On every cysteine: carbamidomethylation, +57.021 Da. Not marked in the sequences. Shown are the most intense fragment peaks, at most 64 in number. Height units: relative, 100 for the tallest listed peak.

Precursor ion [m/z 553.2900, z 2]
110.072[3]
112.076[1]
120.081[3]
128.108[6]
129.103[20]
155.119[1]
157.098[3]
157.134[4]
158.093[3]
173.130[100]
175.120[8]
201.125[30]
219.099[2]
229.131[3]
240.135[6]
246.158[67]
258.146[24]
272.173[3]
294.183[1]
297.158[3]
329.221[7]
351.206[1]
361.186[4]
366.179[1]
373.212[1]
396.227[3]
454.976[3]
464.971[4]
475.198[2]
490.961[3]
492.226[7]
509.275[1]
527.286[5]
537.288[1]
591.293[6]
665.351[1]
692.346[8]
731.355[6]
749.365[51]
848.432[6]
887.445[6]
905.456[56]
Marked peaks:
| m/z | ion |
|---|---|
| 175.120 | y1 +R |
| 246.158 | y2 +A |
| 361.186 | y3 +D |
| 492.226 | y4 +M |
| 591.293 | y5 +V |
| 692.346 | y6 +T |
| 749.365 | y7 +G |
| 848.432 | y8 +V |
| 905.456 | y9 +G |
| 201.125 | b2 +TV |
| 258.146 | b3 +G |
| 158.093 | y1-NH3 |
| 229.131 | y2-NH3 |
| 475.198 | y4-NH3 |
| 731.355 | y7-H2O |
| 366.179 | y7-H2O(2+) |
| 887.445 | y9-H2O |
| 240.135 | b3-H2O |
| 396.227 | b5-H2O |
| 173.130 | a2 |
| 129.103 | int VG-CO |
| 157.098 | int VG |
Leading candidate: TVGVGTVMDAR
Confidence: 99%
Chemical formula: C45H80N14O16S
Precursor mass error: +5.2 ppm
Precursor neutral mass: 1104.565 Da

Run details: Derived from Homo sapiens. The technique used to fragment the peptides was HCD.